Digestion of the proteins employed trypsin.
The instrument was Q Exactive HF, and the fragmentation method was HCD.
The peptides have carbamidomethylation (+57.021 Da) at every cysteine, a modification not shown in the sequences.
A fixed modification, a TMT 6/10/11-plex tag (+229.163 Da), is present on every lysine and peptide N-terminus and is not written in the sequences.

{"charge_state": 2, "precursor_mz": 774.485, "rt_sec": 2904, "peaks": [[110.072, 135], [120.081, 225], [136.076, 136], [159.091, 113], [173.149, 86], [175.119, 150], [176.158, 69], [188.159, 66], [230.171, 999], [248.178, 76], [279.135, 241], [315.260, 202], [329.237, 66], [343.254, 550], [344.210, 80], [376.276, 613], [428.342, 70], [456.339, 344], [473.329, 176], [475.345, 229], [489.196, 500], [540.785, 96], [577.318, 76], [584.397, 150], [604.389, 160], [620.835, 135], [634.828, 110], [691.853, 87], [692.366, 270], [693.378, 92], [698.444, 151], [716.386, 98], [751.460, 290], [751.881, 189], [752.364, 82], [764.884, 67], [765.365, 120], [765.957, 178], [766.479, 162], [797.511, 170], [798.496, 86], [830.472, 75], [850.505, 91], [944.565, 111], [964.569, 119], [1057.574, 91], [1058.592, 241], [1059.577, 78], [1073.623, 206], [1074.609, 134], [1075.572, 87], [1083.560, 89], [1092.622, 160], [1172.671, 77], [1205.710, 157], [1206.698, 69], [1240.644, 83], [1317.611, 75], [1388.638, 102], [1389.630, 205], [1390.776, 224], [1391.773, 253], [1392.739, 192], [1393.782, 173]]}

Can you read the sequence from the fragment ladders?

Precursor: m/z 774.485; charge: 2+; neutral mass: 1546.955 Da.

Series: y; read from: C-terminus; start: water plus a proton (19.018):
y1 376.276: +357.258 = K(+229.16)
y2 475.345: +99.069 = V
y3 604.389: +129.044 = E
y4 751.460: +147.071 = F
y6 964.569: +213.109 = a gap that could be G + R, or N + V
y7 1092.622: +128.053 = Q
y8 1205.710: +113.088 = L/I
Gap from the last y ion to MH+: 342.25 = L/I with the terminal +229.16

b ions in order from the N-terminus, measured from a proton (1.007):
b1 343.254: +342.247 = L/I with the terminal +229.16
b2 456.339: +113.085 = L/I
b3 584.397: +128.058 = Q
b4 698.444: +114.047 = N
b5 797.511: +99.067 = V
b7 1073.623: +276.112 = a gap that could be E + F
Remaining mass between the last b ion and MH+ - H2O: 456.33 = a gap that could be K(+229.16) + V

For the matched peptide, LIQNVFEVK, the calculated mass is 1546.949 Da. Telling L from I takes more than these masses.

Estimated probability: 0.99
Peaks accounted for:
- intact tag, 230.171
- y_1+, 376.276
- b_1+, 343.254
- b_2+, 456.339
- y_4+, 751.460
- y_2+, 475.345
- imm(F), 120.081
- b_7+, 1073.623
- a_1+, 315.260
- b_5+, 797.511
- y_7+, 1092.622
- y_3+, 604.389
- y_8+, 1205.710
- b_4+, 698.444
- b_3+, 584.397
- y_7-H2O+, 1074.609
- y_6+, 964.569
- a_2+, 428.342